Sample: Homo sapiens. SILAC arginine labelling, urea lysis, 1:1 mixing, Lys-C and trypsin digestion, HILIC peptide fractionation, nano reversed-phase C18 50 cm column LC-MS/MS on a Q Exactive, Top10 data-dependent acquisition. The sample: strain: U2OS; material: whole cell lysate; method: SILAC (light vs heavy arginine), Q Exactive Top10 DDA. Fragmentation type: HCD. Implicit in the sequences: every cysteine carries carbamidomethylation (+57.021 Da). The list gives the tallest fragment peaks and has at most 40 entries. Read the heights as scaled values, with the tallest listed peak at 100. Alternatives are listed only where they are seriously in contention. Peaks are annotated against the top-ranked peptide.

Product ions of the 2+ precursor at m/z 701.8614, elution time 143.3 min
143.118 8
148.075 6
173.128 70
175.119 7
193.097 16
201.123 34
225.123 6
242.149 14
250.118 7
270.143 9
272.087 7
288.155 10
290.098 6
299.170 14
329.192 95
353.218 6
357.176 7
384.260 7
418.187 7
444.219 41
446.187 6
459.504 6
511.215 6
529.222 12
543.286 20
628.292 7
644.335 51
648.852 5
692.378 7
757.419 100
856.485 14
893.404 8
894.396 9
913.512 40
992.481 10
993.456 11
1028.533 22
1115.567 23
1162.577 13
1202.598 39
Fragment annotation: y1 175.119; y3 329.192; y4 444.219; y5 543.286; y6 644.335; y7 757.419; y8 856.485; y9 913.512; y10 1028.533; y11 1115.567; y12 1202.598; b2 201.123; b3 288.155; b3-H2O 270.143; b4-H2O 357.176; b6-H2O 529.222; b7-H2O 628.292; a2 173.128; int(SSD-H2O) 272.087; int(SSD) 290.098
Peptide: SLSSDGVLTVN[Deamidated]GPR
P(correct): 99%
Modified residues: deamidation on N11
Elemental formula: C58H99N17O23
Mass error: -1.2 ppm
Share of listed intensity explained: 78%
Cleavages seen: 11 of 13
Protein: Alpha-crystallin B chain (CRYAB, P02511)
Location: 136-149
Taxon: Homo sapiens
Neutral mass: 1401.708 Da
Order taken from the database: S1-L2, G12-P13